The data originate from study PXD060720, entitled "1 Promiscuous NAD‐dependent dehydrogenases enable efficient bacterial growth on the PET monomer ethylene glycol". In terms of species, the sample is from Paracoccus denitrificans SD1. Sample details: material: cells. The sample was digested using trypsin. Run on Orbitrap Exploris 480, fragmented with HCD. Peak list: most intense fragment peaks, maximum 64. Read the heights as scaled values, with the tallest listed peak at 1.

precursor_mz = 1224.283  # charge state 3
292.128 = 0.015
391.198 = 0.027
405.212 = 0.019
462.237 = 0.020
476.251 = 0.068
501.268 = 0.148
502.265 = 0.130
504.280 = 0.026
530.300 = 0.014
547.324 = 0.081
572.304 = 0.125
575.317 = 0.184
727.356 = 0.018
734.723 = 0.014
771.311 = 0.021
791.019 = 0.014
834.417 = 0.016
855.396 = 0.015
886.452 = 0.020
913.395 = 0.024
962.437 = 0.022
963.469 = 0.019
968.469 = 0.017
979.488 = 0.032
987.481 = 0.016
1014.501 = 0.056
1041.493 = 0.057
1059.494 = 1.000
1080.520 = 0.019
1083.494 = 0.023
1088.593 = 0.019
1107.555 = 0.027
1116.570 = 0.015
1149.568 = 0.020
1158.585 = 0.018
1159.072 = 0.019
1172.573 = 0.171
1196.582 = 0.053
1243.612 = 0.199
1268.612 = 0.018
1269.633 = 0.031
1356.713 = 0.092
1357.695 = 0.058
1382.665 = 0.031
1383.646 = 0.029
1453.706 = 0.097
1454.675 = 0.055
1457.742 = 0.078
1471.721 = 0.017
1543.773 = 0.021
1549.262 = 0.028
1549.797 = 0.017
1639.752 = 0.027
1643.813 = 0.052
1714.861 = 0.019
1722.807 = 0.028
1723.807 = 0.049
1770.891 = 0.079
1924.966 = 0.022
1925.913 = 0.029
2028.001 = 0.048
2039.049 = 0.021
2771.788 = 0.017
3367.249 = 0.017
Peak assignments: 501.268 y5 | 572.304 y6 | 962.437 y10 | 1059.494 y11 | 1172.573 y12 | 1243.612 y13 | 1356.713 y14 | 1457.742 y15 | 1643.813 y16 | 1714.861 y17 | 391.198 b4 | 504.280 b5 | 575.317 b6 | 987.481 b10 | 1471.721 b14 | 1770.891 b16 | 2028.001 b18 | 1014.501 b18^2 | 1107.555 b19^2 | 1041.493 y11-18 | 1269.633 y23-18^2 | 1453.706 b14-18 | 1454.675 b14-17 | 727.356 b14-18^2 | 1149.568 b20-17^2 | 547.324 a6 | 292.128 int. GYA | 405.212 int. GYAL
First choice: VGYALAPEGEKPQMWLWAWTLAIPSSTDAPDAAK
Estimated confidence: strong
Could also be: -
Chemical formula: C170H252N40O49S; Calculated mass: 3669.8178 Da; Share of listed intensity explained: 73%; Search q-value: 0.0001; Source protein: Mannitol-binding protein / sorbitol-binding protein (Pden_4181, A1B9Q1); Taxon: Paracoccus denitrificans; Order not shown by the fragments: V1-A4, P7-E10, K11-M14, W15-L16, S25-D28, P30-K34